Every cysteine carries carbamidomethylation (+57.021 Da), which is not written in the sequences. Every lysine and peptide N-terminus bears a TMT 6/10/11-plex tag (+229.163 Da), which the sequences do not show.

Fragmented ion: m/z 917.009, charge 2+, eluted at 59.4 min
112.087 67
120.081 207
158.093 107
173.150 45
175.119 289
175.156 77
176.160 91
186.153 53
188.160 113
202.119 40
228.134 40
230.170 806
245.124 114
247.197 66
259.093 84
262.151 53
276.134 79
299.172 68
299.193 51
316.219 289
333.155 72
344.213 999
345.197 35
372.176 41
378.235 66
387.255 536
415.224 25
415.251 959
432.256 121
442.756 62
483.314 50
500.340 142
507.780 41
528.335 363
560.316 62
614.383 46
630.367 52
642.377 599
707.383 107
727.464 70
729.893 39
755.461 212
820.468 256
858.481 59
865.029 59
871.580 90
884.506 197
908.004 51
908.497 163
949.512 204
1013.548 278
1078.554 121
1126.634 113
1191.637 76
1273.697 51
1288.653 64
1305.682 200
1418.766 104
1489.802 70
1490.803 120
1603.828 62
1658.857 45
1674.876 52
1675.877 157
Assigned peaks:
m/z 112.087: immonium R-NH3
m/z 120.081: immonium F
m/z 158.093: y1-NH3
m/z 175.119: y1
m/z 228.134: internal IN
m/z 230.170: intact tag
m/z 245.124: y2-NH3
m/z 259.093: internal EE
m/z 262.151: y2
m/z 276.134: internal FQ
m/z 299.172: internal AIN
m/z 316.219: a1
m/z 333.155: internal FQG
m/z 344.213: b1
m/z 372.176: internal IEE
m/z 387.255: a2
m/z 415.251: b2
m/z 432.256: y4
m/z 500.340: a3
m/z 528.335: b3
m/z 560.316: y5
m/z 614.383: a4
m/z 642.377: b4
m/z 707.383: y6
m/z 727.464: a5
m/z 755.461: b5
m/z 820.468: y7
m/z 884.506: b6
m/z 908.004: parent-H2O 2+
m/z 908.497: parent-NH3 2+
m/z 949.512: y8
m/z 1013.548: b7
m/z 1078.554: y9
m/z 1126.634: b8
m/z 1191.637: y10
m/z 1273.697: b9
m/z 1288.653: y11-NH3
m/z 1305.682: y11
m/z 1418.766: y12
m/z 1489.802: y13
m/z 1490.803: y13 M+1
Best match: NAINIEELFQGISR
Match probability: 99%
Molecular formula: C78[13C]4H134N21[15N]O25 | Calculated monoisotopic mass: 1831.9995 Da | Bonds covered: 12 of 13

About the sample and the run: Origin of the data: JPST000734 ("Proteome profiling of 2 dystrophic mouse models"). Species sampled: Mus musculus. Recorded for this sample: strain: C57BL/6 background; material: tibialis anterior muscle; health: mixed: healthy and Duchenne muscular dystrophy models; time: 16 weeks of age; multiplexed genotypes: wild type, mdx, mdx52 (3 mice each); fraction: IEF fraction 52. Digestion was done with trypsin. Data were collected with HCD fragmentation on Q Exactive.